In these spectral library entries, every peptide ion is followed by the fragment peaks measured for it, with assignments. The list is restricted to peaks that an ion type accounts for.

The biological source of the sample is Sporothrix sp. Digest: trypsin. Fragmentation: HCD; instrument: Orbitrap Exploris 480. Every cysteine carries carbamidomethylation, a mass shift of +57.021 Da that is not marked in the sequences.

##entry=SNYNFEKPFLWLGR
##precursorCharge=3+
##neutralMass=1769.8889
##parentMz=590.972
m/e       intensity Ion
120.081   18        Imm-F
136.076   43        Imm-Y
158.093   3         y1-NH3
159.092   16        Imm-W
174.087   8         a2
175.119   9         y1
184.072   3         b2-H2O
185.055   13        b2-NH3
202.082   48        b2
217.134   5         internal PF-CO
232.140   10        y2
234.123   9         internal NF-CO
245.128   6         internal PF
249.124   3         internal FE-CO
250.119   7         internal NY-CO
257.642   6         y4-NH3++
262.118   8         internal NF
266.156   2         y4++
272.176   3         internal LW-CO
277.120   5         internal FE
278.114   20        internal NY
300.169   2         internal LW
345.225   18        y3
348.121   4         b3-NH3
358.212   4         internal PFL
391.158   7         internal NFE
425.183   4         internal YNF
444.757   6         y7++
462.164   3         b4-NH3
508.805   9         y8++
531.305   35        y4
544.292   2         internal PFLW
644.388   17        y5
646.861   6         y10++
695.371   3         y11-NH3++
703.879   7         y11++
785.415   5         y12++
785.917   7         y12++ M+1
791.457   11        y6
871.482   2         y7-NH3
888.509   100       y7
1016.604  11        y8
1145.640  8         y9
1292.706  3         y10
END
Estimated probability: 99%

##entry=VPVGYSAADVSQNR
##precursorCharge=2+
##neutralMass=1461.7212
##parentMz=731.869
m/e       intensity Ion
136.075   17        Imm-Y
169.134   99        a2
175.119   45        y1
197.128   100       b2
230.115   15        internal SAA
254.151   22        internal PVG
296.197   40        b3
504.251   15        y4
603.323   24        b6
682.339   23        y13++
718.356   15        y6
789.388   23        y7
860.423   27        b9
947.459   45        y9
1110.527  17        y10
1167.540  74        y11
1266.612  32        y12
END
Estimated probability: 99%

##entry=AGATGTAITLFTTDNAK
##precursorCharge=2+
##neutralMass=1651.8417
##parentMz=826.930
m/e       intensity Ion
120.081   36        Imm-F
129.066   15        b2
129.102   57        y1-H2O
147.113   23        y1
200.105   20        b3
212.103   100       internal GAT-H2O
230.114   69        internal GAT
283.142   17        b4-H2O
287.135   16        internal GATG
332.194   14        y3
441.211   18        b6-H2O
512.247   27        b7-H2O
548.269   19        y5
649.313   32        y6
796.391   37        y7
909.472   27        y8
1010.513  57        y9
1123.604  33        y10
1194.644  18        y11
1352.713  15        y13
END
Estimated probability: 99%

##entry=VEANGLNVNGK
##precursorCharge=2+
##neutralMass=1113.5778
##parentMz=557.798
m/e       intensity Ion
129.102   84        y1-H2O
130.087   18        y1-NH3
147.113   31        y1
187.107   13        y2-NH3
201.124   100       a2
204.135   20        y2
229.118   80        b2
285.157   12        internal NGL
300.157   11        b3
318.178   29        y3
417.249   13        y4
531.291   28        y5
549.283   13        p-NH3++
701.394   26        y7
769.422   39        a8
797.416   18        b8
815.438   26        y8
869.447   12        y9-NH3
886.475   50        y9
1015.516  13        y10
END
Estimated probability: 99%